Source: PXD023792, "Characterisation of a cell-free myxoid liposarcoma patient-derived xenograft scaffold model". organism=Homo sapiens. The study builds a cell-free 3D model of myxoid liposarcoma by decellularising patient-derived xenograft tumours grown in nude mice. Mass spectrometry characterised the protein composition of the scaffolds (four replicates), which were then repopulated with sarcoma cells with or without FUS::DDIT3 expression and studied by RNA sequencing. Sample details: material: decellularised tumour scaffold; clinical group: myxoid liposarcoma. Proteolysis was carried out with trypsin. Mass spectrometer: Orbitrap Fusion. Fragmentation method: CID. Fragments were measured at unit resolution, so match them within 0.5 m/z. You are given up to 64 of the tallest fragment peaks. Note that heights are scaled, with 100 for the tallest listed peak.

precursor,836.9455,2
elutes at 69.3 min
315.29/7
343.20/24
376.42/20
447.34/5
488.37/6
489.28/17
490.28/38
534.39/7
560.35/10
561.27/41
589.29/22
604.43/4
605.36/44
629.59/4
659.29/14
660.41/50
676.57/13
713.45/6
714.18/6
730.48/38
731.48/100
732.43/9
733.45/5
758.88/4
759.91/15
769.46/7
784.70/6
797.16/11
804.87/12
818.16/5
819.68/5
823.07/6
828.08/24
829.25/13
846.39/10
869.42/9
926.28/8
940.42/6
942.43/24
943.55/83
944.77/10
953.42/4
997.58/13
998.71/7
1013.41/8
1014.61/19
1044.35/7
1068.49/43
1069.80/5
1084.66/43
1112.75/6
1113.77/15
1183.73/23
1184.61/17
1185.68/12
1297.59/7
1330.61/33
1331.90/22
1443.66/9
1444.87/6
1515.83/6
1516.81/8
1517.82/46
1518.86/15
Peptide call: [+229.1629]-LFVSGAC[+45.9877]DASAK[+229.1629]
Assignment confidence: 99%
Other candidates: none
Modifications: a TMT 6/10/11-plex tag on the N-terminus, methylthio (MMTS) blocking on C7 and a TMT 6/10/11-plex tag on K12
Calculated mass: 1671.8730 Da
Mass error: +2.1 ppm
From protein: Guanine nucleotide-binding protein G(I)/G(S)/G(T) subunit beta-1 (GNB1, P62873)
Location: 198-209
Organism: Homo sapiens
Precursor neutral mass: 1671.876 Da
Order not shown by the fragments: none
Peaks accounted for: [(376.42, "y1"), (447.34, "y2"), (534.39, "y3"), (605.36, "y4"), (869.42, "y6"), (940.42, "y7"), (997.58, "y8"), (1084.66, "y9"), (1183.73, "y10"), (1330.61, "y11"), (343.20, "b1"), (490.28, "b2"), (589.29, "b3"), (676.57, "b4"), (733.45, "b5"), (953.42, "b7"), (1068.49, "b8"), (1297.59, "b11"), (315.29, "a1"), (561.27, "a3"), (828.08, "prec-H2O 2+"), (998.71, "y8 M+1"), (1184.61, "y10 M+1")]